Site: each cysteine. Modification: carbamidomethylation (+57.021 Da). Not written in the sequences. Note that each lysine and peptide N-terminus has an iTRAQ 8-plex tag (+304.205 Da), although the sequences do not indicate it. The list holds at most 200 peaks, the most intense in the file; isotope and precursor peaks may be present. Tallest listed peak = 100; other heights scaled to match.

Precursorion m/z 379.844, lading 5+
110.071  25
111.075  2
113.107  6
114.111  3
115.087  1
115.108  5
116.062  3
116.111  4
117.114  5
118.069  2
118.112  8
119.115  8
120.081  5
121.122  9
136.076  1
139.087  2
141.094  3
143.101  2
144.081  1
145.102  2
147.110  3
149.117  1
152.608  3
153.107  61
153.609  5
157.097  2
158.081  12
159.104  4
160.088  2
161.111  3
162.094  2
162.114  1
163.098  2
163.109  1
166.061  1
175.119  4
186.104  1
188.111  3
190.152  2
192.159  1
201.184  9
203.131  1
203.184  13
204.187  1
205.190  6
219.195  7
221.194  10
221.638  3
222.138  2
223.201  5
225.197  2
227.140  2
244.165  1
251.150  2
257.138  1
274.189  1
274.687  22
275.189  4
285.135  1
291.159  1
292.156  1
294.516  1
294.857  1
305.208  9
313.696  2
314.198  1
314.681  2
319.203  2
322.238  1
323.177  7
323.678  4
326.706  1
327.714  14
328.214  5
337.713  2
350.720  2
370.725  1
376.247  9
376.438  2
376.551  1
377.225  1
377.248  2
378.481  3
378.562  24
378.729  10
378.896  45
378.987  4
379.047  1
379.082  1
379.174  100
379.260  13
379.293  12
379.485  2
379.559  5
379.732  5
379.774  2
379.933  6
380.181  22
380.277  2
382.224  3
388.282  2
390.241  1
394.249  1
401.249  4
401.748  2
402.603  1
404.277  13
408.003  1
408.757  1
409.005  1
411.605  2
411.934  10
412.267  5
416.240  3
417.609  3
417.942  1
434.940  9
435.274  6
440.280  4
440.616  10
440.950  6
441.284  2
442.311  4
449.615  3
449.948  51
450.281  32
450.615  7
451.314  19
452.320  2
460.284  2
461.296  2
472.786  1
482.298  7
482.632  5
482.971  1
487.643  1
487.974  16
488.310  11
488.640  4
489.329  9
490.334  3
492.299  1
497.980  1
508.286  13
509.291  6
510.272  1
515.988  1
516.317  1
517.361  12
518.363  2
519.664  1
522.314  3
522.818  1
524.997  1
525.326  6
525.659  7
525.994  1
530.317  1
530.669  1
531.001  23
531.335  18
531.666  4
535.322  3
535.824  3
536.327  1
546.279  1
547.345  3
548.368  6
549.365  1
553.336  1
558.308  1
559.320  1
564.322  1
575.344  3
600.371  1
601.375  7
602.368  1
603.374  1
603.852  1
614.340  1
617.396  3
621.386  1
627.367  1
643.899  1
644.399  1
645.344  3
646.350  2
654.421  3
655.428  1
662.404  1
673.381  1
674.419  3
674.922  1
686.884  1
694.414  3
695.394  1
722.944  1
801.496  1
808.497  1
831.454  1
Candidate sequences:
  VIHFKNPK (almost certain)
From protein: Nascent polypeptide-associated complex subunit beta (PTTT1_LOCUS26078, A0A8J9X4J6); Position in protein: 65-72; Organism: Phaeodactylum tricornutum; Residues the ladder does not order: none
Marked peaks: 110.071 [H immonium], 111.075 [H immonium 13C], 113.107 [reporter], 114.111 [reporter], 115.108 [reporter], 116.111 [reporter], 117.114 [reporter], 118.112 [reporter], 119.115 [reporter], 121.122 [reporter], 274.687 [y2 2+], 275.189 [y2 2+ 13C], 327.714 [b3 2+], 328.214 [b3 2+ 13C], 376.247 [parent-H2O 5+], 376.438 [parent-NH3 5+], 401.249 [b4 2+], 401.748 [b4 2+ 13C], 404.277 [b1], 411.934 [b5 3+], 412.267 [b5 3+ 13C], 449.948 [b6 3+], 450.281 [b6 3+ 13C], 450.615 [b6 3+ 13C2], 451.314 [y1], 452.320 [y1 13C], 460.284 [y6 3+], 482.298 [b7 3+], 482.632 [b7 3+ 13C], 482.971 [b7 3+ 13C2], 497.980 [y7 3+], 517.361 [b2], 518.363 [b2 13C], 548.368 [y2], 617.396 [b5 2+], 621.386 [y5 2+], 644.399 [y3-H2O], 654.421 [b3], 655.428 [b3 13C], 662.404 [y3], 674.419 [b6 2+], 674.922 [b6 2+ 13C], 694.414 [int. FKN], 722.944 [b7 2+], 801.496 [b4]

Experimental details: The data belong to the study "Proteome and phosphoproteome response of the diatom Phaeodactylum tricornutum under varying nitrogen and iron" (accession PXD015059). The sample was obtained from Phaeodactylum tricornutum. The sample: material: cells. Proteolysis: trypsin. Acquired on LTQ Orbitrap Velos.